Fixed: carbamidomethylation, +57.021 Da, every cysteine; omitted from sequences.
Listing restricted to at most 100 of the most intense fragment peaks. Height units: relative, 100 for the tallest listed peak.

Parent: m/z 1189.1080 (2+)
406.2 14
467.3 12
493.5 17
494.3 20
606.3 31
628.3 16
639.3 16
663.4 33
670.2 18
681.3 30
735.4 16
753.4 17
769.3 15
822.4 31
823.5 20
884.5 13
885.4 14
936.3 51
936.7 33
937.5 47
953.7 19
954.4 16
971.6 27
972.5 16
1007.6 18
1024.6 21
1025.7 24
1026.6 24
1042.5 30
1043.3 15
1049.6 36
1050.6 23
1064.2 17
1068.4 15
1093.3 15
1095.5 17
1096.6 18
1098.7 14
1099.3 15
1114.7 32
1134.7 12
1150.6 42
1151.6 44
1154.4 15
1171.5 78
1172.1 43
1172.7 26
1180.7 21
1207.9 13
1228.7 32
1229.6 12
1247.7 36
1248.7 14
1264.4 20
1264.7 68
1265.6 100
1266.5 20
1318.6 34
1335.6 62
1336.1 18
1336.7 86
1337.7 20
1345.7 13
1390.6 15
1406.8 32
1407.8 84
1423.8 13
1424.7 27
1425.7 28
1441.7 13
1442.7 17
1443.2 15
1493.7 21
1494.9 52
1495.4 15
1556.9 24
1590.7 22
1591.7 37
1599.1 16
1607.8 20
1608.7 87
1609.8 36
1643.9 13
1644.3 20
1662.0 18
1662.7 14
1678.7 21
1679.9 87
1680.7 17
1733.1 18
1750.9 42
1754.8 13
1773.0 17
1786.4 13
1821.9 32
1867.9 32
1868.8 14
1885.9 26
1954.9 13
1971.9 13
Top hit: IITASAAAANSAANTLNSELSTSAK (confidence 0.99)
PTMs: none; Chemical formula: C98H169N29O39; Monoisotopic mass: 2376.2132 Da; Share of listed intensity explained: 31%; Bond coverage: 15 of 24; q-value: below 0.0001; Protein: Uncharacterized protein (AB1Y20_003061, A0AB34JC70); Location: 112-136; Precursor neutral mass: 2376.201 Da; Residues whose order the peaks leave open: I1-A7, T22-K25
Peak annotations: y4 at 406.2 | y5 at 493.5 | y6 at 606.3 | b7 at 628.3 | b8-18 at 681.3 | y7 at 735.4 | y8 at 822.4 | y8 13C at 823.5 | b10 at 884.5 | y9 at 936.3 | b11-18 at 953.7 | b11-17 at 954.4 | b11 at 971.6 | b11 13C at 972.5 | b12-18 at 1024.6 | y22^2 or b12-17 at 1025.7 | b12 at 1042.5 | b12 13C at 1043.3 | y10 at 1049.6 | y10 13C at 1050.6 | b13-18 at 1095.5 | b13-17 at 1096.6 | y11 at 1150.6 | y12 at 1264.7 | y13 at 1335.6 | y14 at 1406.8 | b16-18 at 1423.8 | b16 at 1441.7 | y15 at 1493.7 | y16-17 at 1590.7 | y16 at 1607.8 | y17 at 1678.7 | b21 at 1971.9

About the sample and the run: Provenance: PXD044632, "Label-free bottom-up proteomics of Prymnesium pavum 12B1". Sample source (organism): Prymnesium parvum. Conditions of this sample: strain: 12B1; material: lyophilized cell pellet; extract: tryptic peptides (urea/SDS lysate). The proteins underwent trypsin digestion. Fragmentation: CID; instrument: Orbitrap Fusion. Expect fragment mass errors of up to 0.5 m/z.